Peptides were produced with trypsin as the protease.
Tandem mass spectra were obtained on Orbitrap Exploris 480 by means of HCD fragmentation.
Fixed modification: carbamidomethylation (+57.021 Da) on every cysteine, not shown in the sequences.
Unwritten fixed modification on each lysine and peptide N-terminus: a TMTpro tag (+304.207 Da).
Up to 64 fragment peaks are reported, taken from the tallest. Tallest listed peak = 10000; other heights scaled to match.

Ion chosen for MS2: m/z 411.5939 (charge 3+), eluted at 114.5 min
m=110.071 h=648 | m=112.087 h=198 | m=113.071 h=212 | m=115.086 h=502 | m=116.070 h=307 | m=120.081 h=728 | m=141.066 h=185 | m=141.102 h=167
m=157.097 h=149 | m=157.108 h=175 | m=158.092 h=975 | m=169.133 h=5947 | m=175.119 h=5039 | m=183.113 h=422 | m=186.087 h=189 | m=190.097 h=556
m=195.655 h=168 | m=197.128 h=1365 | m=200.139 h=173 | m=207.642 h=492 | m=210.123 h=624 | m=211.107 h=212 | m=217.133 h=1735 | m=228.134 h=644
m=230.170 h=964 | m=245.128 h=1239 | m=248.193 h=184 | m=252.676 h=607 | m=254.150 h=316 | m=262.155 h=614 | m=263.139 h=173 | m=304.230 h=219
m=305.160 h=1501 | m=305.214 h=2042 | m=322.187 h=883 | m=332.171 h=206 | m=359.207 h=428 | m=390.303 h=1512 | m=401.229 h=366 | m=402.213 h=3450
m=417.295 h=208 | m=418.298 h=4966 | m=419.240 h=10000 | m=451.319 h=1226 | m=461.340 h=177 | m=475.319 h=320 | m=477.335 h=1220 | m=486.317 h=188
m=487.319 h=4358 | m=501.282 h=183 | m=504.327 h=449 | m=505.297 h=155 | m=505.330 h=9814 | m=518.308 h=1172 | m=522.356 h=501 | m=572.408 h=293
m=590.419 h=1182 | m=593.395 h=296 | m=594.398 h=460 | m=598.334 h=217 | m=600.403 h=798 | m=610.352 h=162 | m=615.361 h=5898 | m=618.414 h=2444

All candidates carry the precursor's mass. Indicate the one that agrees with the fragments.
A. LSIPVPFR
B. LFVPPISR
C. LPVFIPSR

Option: A; peptide: LSIPVPFR. Match counts for b and y ions: 9 for A, 3 for B and 4 for C.

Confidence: confident
Peak annotations: immonium R-NH3 = 112.09, immonium F = 120.08, y1-H2O = 157.11, y1-NH3 = 158.09, internal PV-CO = 169.13, y1 = 175.12, internal PV = 197.13, y3(2+) = 210.12, internal PF-CO = 217.13, internal PF = 245.13, y2-NH3 = 305.16, whole tag = 305.21, y2 = 322.19, a1 = 390.30, y3-H2O = 401.23, y3-NH3 = 402.21, b1 = 418.30, y3 = 419.24, a2 = 477.34, b2-H2O = 487.32, y4-NH3 = 501.28, b2 = 505.33, y4 = 518.31, a3 = 590.42, y5-NH3 = 598.33, b3-H2O = 600.40, y5 = 615.36, b3 = 618.41